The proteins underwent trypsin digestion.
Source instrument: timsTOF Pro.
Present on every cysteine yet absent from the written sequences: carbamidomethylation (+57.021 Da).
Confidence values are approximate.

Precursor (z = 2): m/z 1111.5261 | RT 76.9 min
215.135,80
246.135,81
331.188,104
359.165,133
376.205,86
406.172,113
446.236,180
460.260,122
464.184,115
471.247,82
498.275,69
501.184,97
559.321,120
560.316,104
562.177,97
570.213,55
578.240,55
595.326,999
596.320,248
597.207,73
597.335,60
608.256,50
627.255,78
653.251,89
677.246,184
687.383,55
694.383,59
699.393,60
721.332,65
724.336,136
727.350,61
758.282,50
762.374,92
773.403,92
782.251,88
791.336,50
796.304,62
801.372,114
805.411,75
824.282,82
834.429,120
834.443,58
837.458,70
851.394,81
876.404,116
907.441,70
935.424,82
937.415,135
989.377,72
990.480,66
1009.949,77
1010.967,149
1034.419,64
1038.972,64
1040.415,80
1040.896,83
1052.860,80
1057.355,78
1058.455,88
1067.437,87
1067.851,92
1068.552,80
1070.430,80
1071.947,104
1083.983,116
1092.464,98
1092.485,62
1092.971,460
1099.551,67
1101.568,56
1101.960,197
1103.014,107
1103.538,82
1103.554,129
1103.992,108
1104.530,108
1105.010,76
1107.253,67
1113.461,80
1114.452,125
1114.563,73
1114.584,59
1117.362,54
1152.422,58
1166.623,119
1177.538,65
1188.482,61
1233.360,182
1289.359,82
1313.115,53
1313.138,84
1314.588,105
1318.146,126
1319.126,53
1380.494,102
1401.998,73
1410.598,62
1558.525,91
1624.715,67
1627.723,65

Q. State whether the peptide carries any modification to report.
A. No modifications to list.

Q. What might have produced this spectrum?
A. EIDIYSLCEHHMVPFFGK, 0.99

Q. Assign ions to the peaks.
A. 498.275 -> y4, 595.326 -> y5, 694.383 -> y6, 1099.551 -> y9, 876.404 -> y14²⁺, 990.480 -> y16²⁺, 471.247 -> b4, 721.332 -> b6, 834.429 -> b7, 1627.723 -> b13, 1009.949 -> b16²⁺, 215.135 -> a2, 1103.014 -> parent-NH3²⁺

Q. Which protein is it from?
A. GTP cyclohydrolase 1 (XAT740_LOCUS27839, A0A815CBG8, Adineta ricciae), residues 178 to 195; number of other genes with the same peptide: 6.

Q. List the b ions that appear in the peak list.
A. b4, b6, b7, b13 and b16.